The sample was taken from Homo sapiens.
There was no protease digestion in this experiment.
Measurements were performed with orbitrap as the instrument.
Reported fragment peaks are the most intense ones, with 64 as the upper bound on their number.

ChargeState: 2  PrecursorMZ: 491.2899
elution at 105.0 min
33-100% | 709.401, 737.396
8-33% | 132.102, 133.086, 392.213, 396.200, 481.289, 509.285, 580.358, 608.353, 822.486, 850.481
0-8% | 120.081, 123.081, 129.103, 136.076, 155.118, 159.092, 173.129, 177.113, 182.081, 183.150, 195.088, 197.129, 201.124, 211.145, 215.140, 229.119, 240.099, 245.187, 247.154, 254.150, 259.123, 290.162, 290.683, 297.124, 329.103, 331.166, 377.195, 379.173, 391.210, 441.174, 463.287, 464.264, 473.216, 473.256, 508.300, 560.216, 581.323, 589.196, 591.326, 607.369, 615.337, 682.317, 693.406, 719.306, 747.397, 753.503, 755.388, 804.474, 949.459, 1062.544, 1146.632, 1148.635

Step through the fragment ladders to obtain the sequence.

Precursor m/z = 491.2899, charge = 2+, neutral mass = 980.565 Da.

From the N-terminus, the b series, with one proton (1.007) as its origin:
b? 240.099: +239.092 = an unassigned stretch
b? 396.200: +156.101 = R
b? 509.285: +113.085 = L/I
b? 608.353: +99.068 = V
b? 737.396: +129.043 = E
b? 850.481: +113.085 = L/I
Spacing between the final b ion and MH+ minus water: 113.08 = L/I

Combined: {239.092}RLVELL. These steps give only the mass of each gap. Read L as L or I.

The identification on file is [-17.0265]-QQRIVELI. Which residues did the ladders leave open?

- [-17.0265]-QQ: calculated 239.091, observed 239.092
Whole peptide: calculated 980.565 Da, measured 980.565.

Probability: 0.99
Assigned peaks:
737.396 → b6
709.401 → a6
608.353 → b5
132.102 → y1
822.486 → a7
481.289 → a4
509.285 → b4
580.358 → a5
396.200 → b3
850.481 → b7
245.187 → y2
379.173 → b3-NH3
240.099 → b2
591.326 → b5-NH3
229.119 → internal VE
201.124 → internal VE-CO